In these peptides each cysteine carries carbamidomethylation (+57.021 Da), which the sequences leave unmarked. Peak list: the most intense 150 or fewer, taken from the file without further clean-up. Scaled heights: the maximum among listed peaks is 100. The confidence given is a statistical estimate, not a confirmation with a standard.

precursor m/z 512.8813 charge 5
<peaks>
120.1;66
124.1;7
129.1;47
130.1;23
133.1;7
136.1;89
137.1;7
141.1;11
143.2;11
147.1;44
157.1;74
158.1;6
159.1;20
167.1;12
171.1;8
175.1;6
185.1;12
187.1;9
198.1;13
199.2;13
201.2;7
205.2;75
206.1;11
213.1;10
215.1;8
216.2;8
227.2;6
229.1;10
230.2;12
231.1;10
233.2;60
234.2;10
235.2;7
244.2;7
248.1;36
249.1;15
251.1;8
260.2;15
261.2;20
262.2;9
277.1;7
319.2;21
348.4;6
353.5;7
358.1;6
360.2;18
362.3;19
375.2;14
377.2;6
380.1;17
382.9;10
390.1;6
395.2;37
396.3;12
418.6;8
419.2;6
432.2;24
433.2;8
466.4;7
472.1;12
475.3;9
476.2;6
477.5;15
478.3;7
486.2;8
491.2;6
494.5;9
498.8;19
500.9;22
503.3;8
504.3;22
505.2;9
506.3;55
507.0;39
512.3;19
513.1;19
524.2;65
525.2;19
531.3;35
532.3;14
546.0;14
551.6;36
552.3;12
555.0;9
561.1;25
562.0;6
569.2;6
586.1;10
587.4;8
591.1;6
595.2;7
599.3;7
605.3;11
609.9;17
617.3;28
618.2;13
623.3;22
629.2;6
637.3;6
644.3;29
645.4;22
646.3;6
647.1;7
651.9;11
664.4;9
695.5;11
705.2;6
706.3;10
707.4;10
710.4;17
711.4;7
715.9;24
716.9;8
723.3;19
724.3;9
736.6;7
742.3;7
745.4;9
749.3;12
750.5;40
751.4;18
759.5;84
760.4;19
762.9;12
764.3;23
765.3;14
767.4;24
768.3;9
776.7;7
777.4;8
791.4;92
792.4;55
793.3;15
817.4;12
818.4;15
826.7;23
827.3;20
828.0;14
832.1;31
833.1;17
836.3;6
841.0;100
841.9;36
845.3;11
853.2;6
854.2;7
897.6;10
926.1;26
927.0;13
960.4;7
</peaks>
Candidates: {"KSQLEHILLRPDSYIGSVEFTK": "confident"}
PTMs: none | Monoisotopic mass: 2559.3697 Da | Error: +0.2 ppm | Share of listed intensity explained: 31% | Bond coverage: 12 of 21 | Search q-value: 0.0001 | Protein match: DNA topoisomerase 2 (Top2, P15348) | Position in protein: 17-38 | Precursor neutral mass: 2559.370 Da | Residues the ladder does not order: K1-S2, Q3-H6, L8-D12, S17-V18
Assigned peaks:
* 120.1 = imm(F)
* 129.1 = y(1)-H2O
* 136.1 = imm(Y)
* 147.1 = y(1)
* 198.1 = b(2)-H2O or y(3)^2+
* 216.2 = b(2)
* 248.1 = y(2)
* 377.2 = y(3)-H2O
* 395.2 = y(3)
* 396.3 = y(3) M+1
* 524.2 = y(4)
* 525.2 = y(4) M+1
* 569.2 = b(5)-NH3
* 623.3 = y(5) or y(11)^2+
* 710.4 = y(6)
* 711.4 = y(6) M+1
* 715.9 = b(12)^2+
* 723.3 = b(6)
* 724.3 = b(6) M+1
* 759.5 = b(13)^2+
* 767.4 = y(7)
* 768.3 = y(7) M+1
* 818.4 = b(7)-H2O
* 832.1 = b(14)-H2O^2+
* 836.3 = b(7)
* 841.0 = b(14)^2+
* 897.6 = b(15)^2+
* 926.1 = b(16)^2+

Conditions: The study covers Drosophila melanogaster and Homo sapiens. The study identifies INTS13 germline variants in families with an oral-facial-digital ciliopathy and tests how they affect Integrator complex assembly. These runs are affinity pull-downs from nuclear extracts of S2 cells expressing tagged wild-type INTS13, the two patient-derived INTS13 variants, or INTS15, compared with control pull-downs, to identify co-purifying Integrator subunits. The sample: strain: S2. Proteins were cut into peptides with trypsin. The measurements were made on Orbitrap Fusion. Fragment tolerance: 0.5 m/z.